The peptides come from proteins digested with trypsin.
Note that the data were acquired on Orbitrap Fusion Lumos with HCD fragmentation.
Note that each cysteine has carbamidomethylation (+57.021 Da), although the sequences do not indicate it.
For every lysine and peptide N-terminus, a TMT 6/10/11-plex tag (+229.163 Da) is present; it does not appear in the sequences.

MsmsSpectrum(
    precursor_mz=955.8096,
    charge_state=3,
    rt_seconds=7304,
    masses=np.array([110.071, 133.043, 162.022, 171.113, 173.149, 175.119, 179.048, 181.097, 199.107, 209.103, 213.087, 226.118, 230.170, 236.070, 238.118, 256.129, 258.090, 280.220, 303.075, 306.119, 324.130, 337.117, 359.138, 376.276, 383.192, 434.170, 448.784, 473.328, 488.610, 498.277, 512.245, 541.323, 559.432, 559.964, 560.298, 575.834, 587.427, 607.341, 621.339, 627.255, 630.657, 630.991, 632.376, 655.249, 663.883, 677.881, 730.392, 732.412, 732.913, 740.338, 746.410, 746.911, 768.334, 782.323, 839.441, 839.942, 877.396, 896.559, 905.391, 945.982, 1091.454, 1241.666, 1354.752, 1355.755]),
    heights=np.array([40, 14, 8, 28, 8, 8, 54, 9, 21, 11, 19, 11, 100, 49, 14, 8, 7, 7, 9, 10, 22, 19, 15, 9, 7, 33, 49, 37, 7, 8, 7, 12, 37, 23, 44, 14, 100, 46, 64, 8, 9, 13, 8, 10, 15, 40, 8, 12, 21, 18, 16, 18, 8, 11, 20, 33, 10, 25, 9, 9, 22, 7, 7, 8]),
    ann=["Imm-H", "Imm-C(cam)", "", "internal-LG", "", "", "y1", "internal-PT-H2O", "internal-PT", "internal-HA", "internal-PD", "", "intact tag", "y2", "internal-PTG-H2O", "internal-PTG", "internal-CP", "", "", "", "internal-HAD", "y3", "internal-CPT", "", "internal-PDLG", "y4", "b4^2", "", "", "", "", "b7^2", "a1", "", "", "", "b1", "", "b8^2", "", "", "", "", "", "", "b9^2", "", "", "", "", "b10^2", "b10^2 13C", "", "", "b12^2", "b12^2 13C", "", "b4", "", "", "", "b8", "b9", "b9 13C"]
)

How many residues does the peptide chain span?
23 residues in total.

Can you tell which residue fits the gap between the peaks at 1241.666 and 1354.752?
Gap of 113.086 observed, consistent with residue mass 113.084 for leucine or isoleucine (L/I).

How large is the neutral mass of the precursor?
Result 2864.407 Da; calc: (m/z − 1.00728) × 3.

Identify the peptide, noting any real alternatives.
KPPDAGGCLHADPDLGVLCPTGC (99%)